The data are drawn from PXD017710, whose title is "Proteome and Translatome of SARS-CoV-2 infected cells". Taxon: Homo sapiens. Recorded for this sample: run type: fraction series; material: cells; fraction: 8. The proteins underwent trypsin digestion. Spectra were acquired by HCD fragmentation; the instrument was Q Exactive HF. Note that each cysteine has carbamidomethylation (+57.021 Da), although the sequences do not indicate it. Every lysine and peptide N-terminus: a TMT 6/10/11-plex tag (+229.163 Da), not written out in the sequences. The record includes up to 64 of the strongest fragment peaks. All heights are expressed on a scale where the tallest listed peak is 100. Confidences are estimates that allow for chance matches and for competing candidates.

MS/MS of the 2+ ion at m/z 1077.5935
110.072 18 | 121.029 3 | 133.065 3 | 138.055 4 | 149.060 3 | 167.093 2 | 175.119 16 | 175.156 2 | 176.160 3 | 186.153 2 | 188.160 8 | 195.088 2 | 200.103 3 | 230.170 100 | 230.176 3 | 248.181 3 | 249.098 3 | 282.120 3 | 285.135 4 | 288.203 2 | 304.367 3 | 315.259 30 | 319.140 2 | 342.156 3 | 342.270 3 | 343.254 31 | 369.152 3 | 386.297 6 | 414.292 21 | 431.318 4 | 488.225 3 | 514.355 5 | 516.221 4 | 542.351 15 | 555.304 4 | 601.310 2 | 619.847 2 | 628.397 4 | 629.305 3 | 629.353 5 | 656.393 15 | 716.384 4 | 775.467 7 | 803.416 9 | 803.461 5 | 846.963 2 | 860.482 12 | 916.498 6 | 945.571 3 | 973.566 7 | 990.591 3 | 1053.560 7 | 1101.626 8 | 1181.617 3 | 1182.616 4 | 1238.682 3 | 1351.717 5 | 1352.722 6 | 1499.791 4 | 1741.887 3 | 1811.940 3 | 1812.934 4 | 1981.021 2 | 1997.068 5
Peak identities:
175.119,y1 +R
288.203,y2 +L
629.353,y5 +GHF
716.384,y6 +S
803.416,y7 +S
916.498,y8 +L
1053.560,y9 +H
1181.617,y10 +Q
1351.717,y12 +GL
1811.940,y16
343.254,b1 +I
414.292,b2 +A
542.351,b3 +Q
656.393,b4 +N
803.461,b5 +F
860.482,b6 +G
973.566,b7 +L
1101.626,b8 +Q
1238.682,b9 +H
619.847,b9++
555.304,y4-NH3
315.259,a1
386.297,a2
514.355,a3
628.397,a4
775.467,a5
945.571,a7
167.093,int GH-CO
195.088,int GH
200.103,int AQ
282.120,int SGH
285.135,int HF
319.140,int NFG
342.156,int GHF
369.152,int SSGH
110.072,immonium H
230.170,cleaved tag
1352.722,y12 isotope
1812.934,y16 isotope
Possible peptides:
1) IAQNFGLQHLSSGHFLR - 0.99
Modifications: only the fixed ones
Calculated monoisotopic mass: 2153.1697 Da
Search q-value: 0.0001
Protein: Adenylate kinase 4, mitochondrial (AK4, P27144)
Taxon: Homo sapiens
Neutral mass: 2153.172 Da
Residues the ladder does not order: G13-F15